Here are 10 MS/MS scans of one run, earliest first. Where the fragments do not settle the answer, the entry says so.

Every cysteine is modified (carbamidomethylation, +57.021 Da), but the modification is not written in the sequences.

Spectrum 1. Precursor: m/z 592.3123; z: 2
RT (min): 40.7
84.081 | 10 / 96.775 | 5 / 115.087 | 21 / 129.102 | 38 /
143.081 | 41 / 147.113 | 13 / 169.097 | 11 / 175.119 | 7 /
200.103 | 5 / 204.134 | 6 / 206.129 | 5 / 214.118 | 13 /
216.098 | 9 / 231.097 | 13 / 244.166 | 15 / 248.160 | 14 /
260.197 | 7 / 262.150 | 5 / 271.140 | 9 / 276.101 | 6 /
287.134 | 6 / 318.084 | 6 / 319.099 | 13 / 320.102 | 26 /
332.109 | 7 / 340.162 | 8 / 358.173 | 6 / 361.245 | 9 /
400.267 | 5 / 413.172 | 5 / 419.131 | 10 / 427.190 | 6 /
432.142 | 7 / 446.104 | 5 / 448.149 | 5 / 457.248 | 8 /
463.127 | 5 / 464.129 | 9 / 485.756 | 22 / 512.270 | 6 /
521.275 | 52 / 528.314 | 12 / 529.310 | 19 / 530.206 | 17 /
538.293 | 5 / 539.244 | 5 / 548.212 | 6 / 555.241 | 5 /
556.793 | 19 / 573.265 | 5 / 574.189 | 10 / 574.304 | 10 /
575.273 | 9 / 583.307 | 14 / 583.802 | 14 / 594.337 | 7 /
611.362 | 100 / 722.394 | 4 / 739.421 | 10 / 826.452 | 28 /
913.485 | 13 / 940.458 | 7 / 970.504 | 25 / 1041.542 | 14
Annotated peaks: y5 611.362; y10²⁺ 521.275; b2 143.081; y1-H2O 129.102; y7 826.452; y9 970.504; y9²⁺ 485.756; a2 115.087; y11²⁺ 556.793; y2 244.166; prec-NH3²⁺ 583.802; prec-H2O²⁺ 583.307; y10 1041.542; y8 913.485; y1 147.113; b3 214.118; y6 739.421; Imm-K-NH3 84.081; b4 271.140; int(SQ) 216.098; b5-H2O 340.162; y8²⁺ 457.248; b10 940.458; y5-NH3 594.337; b5 358.173; int(AAGS) 287.134; b6-H2O 427.190; y10-H2O²⁺ 512.270; int(AAG) 200.103; b7 573.265; y3 400.267; y6-NH3 722.394
Top hit: AAAGSSQPNRPK
Match probability: 0.99
Chemical formula: C48H82N18O17
Calculated monoisotopic mass: 1182.6105 Da
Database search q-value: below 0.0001
Residues whose order the peaks leave open: P8-N9

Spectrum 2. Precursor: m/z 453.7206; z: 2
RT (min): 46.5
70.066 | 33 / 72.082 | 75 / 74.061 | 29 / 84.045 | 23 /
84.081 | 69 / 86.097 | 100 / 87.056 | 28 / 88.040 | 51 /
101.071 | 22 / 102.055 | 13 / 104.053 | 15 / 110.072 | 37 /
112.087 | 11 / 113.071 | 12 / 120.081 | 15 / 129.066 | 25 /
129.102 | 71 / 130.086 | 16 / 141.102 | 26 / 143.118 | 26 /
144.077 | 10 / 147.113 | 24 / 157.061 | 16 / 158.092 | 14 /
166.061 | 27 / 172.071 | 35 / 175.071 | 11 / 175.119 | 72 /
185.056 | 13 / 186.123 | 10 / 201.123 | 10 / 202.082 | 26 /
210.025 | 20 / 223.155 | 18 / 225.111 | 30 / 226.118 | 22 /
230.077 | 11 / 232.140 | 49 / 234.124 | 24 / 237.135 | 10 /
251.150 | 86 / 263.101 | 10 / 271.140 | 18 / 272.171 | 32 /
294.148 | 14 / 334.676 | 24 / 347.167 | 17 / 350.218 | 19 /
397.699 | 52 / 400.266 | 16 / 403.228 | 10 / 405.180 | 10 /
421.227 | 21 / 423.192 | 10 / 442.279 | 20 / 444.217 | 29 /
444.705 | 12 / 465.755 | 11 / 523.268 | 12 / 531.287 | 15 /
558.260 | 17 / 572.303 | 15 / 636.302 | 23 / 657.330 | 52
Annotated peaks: Imm-V 72.082; y1-H2O 129.102; Imm-K-NH3 84.081; b2 172.071; a1 87.056; y1 147.113; Imm-E-H2O 84.045; y5 636.302; b3 271.140; y1-NH3 130.086; Imm-M 104.053; y5-CH4SO 572.303; y2 294.148; Imm-E 102.055; y3-H2O 405.180; y3 423.192; a2 144.077
Top hit: NGVNVEM[Oxidation]K
Match probability: 0.99
Chemical formula: C36H63N11O14S
Calculated monoisotopic mass: 905.4277 Da
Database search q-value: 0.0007
Residues whose order the peaks leave open: N1-G2, N4-V5

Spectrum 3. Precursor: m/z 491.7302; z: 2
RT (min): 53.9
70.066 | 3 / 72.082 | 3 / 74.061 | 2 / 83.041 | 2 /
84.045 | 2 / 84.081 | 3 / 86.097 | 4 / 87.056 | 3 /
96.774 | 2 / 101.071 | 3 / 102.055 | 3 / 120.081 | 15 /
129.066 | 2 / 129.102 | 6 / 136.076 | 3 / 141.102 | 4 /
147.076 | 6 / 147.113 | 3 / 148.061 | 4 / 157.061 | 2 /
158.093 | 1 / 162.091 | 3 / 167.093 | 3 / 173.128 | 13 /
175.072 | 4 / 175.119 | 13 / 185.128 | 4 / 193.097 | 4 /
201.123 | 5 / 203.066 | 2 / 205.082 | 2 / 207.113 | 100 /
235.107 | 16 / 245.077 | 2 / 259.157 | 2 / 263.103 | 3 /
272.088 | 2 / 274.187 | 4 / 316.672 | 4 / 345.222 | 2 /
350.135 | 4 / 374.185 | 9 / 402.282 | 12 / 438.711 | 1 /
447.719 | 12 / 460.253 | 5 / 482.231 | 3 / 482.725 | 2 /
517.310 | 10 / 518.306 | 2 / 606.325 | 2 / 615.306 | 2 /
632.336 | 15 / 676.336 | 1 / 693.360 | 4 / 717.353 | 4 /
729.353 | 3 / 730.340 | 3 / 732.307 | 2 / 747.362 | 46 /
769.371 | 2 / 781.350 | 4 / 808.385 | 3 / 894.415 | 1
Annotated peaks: y1-H2O 129.102; a2 147.076; Imm-L/I 86.097; b2 175.072; y7 693.360; y8 808.385; Imm-K-NH3 84.081; y1 147.113; b2-H2O 157.061; b3-H2O 272.088; y6 606.325; prec-H2O²⁺ 482.725; y7-NH3 676.336
Top hit: SSDSGSAMLK
Match probability: 0.90
Chemical formula: C38H67N11O17S
Calculated monoisotopic mass: 981.4437 Da
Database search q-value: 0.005
Residues whose order the peaks leave open: G5-L9

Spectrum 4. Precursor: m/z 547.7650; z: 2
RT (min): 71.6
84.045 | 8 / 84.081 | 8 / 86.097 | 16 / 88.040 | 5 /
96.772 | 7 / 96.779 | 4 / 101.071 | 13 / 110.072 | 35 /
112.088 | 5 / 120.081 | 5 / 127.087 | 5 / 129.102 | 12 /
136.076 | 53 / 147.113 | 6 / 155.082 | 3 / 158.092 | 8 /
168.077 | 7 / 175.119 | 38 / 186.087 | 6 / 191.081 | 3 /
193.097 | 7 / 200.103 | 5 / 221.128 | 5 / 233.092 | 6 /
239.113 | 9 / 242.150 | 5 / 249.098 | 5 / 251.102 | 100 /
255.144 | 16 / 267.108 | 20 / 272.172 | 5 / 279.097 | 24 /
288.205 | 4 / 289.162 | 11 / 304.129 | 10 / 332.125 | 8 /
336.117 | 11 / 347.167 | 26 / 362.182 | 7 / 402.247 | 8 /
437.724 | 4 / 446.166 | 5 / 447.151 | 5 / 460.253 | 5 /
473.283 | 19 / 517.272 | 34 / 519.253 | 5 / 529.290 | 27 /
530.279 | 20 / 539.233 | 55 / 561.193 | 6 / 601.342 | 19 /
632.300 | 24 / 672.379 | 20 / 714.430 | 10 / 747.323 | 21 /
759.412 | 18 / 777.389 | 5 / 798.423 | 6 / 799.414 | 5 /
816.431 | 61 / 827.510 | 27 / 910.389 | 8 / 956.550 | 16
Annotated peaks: a2 251.102; y8 816.431; Imm-Y 136.076; y1 175.119; b2 279.097; y6 672.379; y5 601.342; y4 473.283; y7 759.412; Imm-L/I 86.097; Imm-Q 101.071; b3 336.117; y2 289.162; Imm-Q-NH3 84.045; y3 402.247; y1-NH3 158.092; y8-H2O 798.423; Imm-R-NH3 112.088; a1 88.040; int(AQ) 200.103
Top hit: DYGSAQALNR
Match probability: 0.99
Chemical formula: C45H71N15O17
Calculated monoisotopic mass: 1093.5152 Da
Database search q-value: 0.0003
Residues whose order the peaks leave open: D1-Y2
Likely also present: QGYDDGLGDR/2 at m/z 548.24, with b2 186.087; y3 347.167; y4 460.253; y5 517.272; y6 632.300; y7 747.323; y8 910.389

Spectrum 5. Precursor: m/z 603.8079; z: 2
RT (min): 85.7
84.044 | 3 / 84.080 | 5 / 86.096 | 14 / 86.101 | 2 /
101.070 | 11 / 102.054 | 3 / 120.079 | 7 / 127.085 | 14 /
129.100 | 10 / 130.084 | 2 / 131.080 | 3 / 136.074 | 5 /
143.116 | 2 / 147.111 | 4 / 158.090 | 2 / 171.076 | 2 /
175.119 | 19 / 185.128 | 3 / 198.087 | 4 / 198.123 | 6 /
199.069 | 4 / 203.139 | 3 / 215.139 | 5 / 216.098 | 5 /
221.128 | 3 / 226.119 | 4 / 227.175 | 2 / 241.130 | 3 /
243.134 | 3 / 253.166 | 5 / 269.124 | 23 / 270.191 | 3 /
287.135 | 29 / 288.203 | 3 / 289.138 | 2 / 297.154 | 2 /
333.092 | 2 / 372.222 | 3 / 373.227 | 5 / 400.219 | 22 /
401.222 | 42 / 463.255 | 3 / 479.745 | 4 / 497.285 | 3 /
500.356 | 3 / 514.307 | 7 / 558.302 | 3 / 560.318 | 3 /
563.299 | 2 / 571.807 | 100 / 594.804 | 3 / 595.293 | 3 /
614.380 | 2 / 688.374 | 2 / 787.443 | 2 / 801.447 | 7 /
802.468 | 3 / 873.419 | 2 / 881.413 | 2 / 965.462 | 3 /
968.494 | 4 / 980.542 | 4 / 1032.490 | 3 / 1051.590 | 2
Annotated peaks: prec-CH4SO²⁺ 571.807; y1 175.119; Imm-L/I 86.096; Imm-F 120.079; b2-NH3 253.166; b9-CH4SO 968.494; prec-NH3²⁺ 595.293; prec-H2O²⁺ 594.804; b9 1032.490; b2 270.191; y8-CH4SO 873.419; y1-NH3 158.090
Top hit: LRAPM[Oxidation]FNADR
Match probability: 0.60

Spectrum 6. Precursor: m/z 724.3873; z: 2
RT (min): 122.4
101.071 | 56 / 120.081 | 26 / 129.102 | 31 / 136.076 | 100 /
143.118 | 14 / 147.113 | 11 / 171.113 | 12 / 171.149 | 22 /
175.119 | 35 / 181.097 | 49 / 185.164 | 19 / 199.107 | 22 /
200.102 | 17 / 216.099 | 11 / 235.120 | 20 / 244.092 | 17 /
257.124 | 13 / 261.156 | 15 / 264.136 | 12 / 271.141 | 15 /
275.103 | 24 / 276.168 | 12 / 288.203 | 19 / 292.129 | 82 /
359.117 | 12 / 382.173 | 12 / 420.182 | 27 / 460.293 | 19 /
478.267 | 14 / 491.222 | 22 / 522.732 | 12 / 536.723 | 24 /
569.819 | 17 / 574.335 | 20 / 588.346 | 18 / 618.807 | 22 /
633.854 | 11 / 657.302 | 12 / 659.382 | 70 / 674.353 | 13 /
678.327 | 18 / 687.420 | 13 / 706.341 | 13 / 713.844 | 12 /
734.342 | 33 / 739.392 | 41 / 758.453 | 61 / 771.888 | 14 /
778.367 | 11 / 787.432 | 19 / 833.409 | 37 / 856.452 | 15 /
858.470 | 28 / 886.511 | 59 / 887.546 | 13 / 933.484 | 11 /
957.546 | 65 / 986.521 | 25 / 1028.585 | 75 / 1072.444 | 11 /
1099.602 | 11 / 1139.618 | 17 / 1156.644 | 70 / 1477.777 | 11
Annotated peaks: Imm-Y 136.076; b2 292.129; y10 1028.585; y11 1156.644; y6 659.382; y9 957.546; y7 758.453; y8 886.511; Imm-Q 101.071; y1 175.119; b2-NH3 275.103; b4 491.222; y4 460.293; y5 588.346; y11-H2O²⁺ 569.819; int(QA) 200.102; y11-NH3 1139.618; int(QAA) 271.141; int(VA-CO) 143.118; int(QQ) 257.124; a2 264.136; int(VA) 171.113; y2 276.168; y12-H2O²⁺ 633.854
Top hit: YQQAAQVAQALTR
Match probability: 0.99
Chemical formula: C62H102N20O20
Calculated monoisotopic mass: 1446.7579 Da
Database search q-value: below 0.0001
Residues whose order the peaks leave open: Y1-Q2, A10-L11

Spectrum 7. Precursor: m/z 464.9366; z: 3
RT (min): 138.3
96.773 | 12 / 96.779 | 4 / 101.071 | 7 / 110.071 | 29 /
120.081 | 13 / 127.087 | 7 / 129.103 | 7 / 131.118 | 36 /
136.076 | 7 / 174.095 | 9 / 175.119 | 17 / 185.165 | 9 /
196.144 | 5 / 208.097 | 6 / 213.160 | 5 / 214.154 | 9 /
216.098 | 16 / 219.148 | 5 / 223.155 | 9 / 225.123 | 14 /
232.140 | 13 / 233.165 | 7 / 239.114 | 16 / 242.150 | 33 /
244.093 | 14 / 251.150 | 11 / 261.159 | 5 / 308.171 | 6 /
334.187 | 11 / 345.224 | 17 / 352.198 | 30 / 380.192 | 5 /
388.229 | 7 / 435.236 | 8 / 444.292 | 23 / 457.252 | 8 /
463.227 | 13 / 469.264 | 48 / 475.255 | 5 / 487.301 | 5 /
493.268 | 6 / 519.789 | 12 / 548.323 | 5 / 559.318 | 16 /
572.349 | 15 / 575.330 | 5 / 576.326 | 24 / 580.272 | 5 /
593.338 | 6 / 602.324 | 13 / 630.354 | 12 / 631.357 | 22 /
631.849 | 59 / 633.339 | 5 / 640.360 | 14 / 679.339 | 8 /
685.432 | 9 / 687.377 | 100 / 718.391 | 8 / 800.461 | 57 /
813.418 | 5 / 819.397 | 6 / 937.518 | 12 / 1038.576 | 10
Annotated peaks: y7 687.377; y12-NH3²⁺ 631.849; y8 800.461; y9²⁺ 469.264; b2 242.150; int(LTH) 352.198; Imm-H 110.071; y11²⁺ 576.326; y4 444.292; y12-H2O²⁺ 631.357; y1 175.119; y3 345.224; int(TH) 239.114; y5 559.318; b2-NH3 225.123; y12²⁺ 640.360; int(GAD) 244.093; y2 232.140; y10²⁺ 519.789; y9 937.518; y6 630.354; int(HL) 251.150; int(LTH-H2O) 334.187; y10 1038.576; int(HL-CO) 223.155; int(VI-CO) 185.165; a2 214.154; Imm-Q 101.071; int(HLG) 308.171; b5 593.338; int(VI) 213.160; b5-H2O 575.330; b9²⁺ 475.255
Top hit: IQLTHLGADVIGR
Match probability: 0.99
Chemical formula: C61H105N19O18
Calculated monoisotopic mass: 1391.7885 Da
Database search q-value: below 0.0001
Residues whose order the peaks leave open: none
Likely also present: EHLAEVLDVVNR/3 at m/z 465.25, with b3 380.192; y3 388.229; y4 487.301; b5 580.272; y5 602.324; b6 679.339

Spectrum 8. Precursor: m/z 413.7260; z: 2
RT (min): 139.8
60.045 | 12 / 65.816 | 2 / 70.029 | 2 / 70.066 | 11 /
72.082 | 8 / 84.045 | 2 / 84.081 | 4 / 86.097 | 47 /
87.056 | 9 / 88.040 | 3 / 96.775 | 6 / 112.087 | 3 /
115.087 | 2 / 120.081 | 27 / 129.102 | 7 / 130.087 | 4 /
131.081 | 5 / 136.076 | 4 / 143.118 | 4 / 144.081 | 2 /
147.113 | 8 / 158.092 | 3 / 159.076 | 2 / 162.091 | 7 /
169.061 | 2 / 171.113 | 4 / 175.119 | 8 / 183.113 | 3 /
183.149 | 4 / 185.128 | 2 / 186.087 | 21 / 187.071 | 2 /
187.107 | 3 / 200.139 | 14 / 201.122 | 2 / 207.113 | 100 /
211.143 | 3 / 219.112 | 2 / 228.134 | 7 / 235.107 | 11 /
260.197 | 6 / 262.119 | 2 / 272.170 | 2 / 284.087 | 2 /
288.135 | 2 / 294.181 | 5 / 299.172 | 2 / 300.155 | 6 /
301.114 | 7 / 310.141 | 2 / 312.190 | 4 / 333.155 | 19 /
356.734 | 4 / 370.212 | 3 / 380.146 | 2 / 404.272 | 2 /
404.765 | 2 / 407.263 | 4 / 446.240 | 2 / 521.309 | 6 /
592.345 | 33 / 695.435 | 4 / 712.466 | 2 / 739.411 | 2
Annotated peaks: Imm-L/I 86.097; Imm-F 120.081; int(AFN) 333.155; a1 60.045; Imm-N 87.056; y1 147.113; y1-H2O 129.102; y4 521.309; y2 294.181; a2 131.081; y3 407.263; Imm-K-NH3 84.081; y1-NH3 130.087; y6²⁺ 370.212; b2 159.076; b3-H2O 288.135; int(AFNL) 446.240; y6 739.411
Top hit: SAFNLFK
Match probability: 0.90
Lower-ranked matches: AFSNLFK [0.10]
Chemical formula: C40H59N9O10
Calculated monoisotopic mass: 825.4385 Da
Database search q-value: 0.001
Residues whose order the peaks leave open: none

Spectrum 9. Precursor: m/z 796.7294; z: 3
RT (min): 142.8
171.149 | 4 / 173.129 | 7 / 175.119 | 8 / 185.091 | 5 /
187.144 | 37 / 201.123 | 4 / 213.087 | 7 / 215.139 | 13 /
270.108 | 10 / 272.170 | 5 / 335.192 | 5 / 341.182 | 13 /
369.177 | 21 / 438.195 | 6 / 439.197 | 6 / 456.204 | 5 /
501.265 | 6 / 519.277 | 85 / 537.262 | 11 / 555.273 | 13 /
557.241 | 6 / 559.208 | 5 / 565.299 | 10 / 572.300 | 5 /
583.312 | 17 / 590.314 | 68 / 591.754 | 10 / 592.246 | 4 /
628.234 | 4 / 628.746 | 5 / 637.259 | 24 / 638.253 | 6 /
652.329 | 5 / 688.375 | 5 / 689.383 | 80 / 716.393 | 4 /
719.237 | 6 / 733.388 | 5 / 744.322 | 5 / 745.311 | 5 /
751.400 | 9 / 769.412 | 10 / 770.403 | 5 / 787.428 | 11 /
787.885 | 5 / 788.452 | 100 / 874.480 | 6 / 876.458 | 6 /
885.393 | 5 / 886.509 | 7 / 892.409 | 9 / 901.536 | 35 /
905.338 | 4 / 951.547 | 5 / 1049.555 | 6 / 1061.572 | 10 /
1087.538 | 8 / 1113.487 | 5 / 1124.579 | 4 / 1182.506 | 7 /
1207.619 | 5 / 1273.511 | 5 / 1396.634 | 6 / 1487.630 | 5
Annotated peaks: y8 788.452; y5 519.277; y7 689.383; y6 590.314; a2 187.144; y9 901.536; int(PDGV) 369.177; b6 583.312; b2 215.139; y10 1061.572; b8 769.412; b6-H2O 565.299; int(PDG) 270.108; b8-H2O 751.400; int(PD) 213.087; y5-H2O 501.265; y6-H2O 572.300; int(PS) 185.091; b7-H2O 652.329; y3 335.192
Top hit: TLPDGVSVSQDNNCIVVAPSTSK
Match probability: 0.90
Chemical formula: C99H166N28O38S
Calculated monoisotopic mass: 2387.1639 Da
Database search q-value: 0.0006
Residues whose order the peaks leave open: T1-L2, P3-V6, S7-V8, S9-N13, P19-S20, T21-K23

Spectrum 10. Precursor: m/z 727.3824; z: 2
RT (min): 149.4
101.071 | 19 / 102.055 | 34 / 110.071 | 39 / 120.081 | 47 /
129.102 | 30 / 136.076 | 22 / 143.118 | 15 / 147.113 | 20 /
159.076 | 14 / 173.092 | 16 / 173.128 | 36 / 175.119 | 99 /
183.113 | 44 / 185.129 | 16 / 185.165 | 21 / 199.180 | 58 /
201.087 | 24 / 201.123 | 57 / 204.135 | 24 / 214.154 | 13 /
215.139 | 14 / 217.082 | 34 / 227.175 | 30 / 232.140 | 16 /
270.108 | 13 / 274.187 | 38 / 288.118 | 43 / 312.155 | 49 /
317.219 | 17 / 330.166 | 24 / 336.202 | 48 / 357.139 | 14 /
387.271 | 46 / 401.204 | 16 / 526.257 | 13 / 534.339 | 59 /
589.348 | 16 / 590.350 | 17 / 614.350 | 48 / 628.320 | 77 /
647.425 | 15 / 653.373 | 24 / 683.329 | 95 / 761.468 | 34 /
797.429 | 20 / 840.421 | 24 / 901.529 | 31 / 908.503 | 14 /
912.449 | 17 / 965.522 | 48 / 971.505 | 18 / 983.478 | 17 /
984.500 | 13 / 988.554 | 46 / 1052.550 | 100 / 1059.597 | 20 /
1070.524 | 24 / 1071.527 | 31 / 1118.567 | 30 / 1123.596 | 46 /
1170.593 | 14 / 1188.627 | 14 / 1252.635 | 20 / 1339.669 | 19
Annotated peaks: y9 1052.550; y1 175.119; y4 534.339; b2 201.123; b3-H2O 312.155; y8 965.522; Imm-F 120.081; y9-CH4SO 988.554; y10 1123.596; y3 387.271; b2-H2O 183.113; int(SEA) 288.118; y2 274.187; a2 173.128; y6 761.468; Imm-E 102.055; int(SE) 217.082; y8-CH4SO 901.529; int(EA) 201.087; b3 330.166; y11 1252.635; y10-CH4SO 1059.597; y12 1339.669; int(EA-CO) 173.092; b4 401.204; y5 647.425; int(AS) 159.076; y7 908.503; int(SEA-H2O) 270.108
Top hit: ISEASGM[Oxidation]NLFLVR as its M+1 isotope
Match probability: 0.90
Chemical formula: C63H105N17O20S
Calculated monoisotopic mass: 1451.7443 Da
Residues whose order the peaks leave open: none
Likely also present: VVHFEIDPAEIGK/2 at m/z 727.39, with y1 147.113; y2 204.135; y3 317.219; b3 336.202; y6 614.350; b7 840.421; y9 971.505; y10 1118.567

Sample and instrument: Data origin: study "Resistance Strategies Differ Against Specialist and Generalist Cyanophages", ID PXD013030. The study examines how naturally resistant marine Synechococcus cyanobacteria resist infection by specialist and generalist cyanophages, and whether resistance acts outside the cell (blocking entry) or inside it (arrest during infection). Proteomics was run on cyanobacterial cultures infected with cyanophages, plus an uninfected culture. Enzyme: trypsin. Acquisition details: instrument Q Exactive, fragmentation HCD.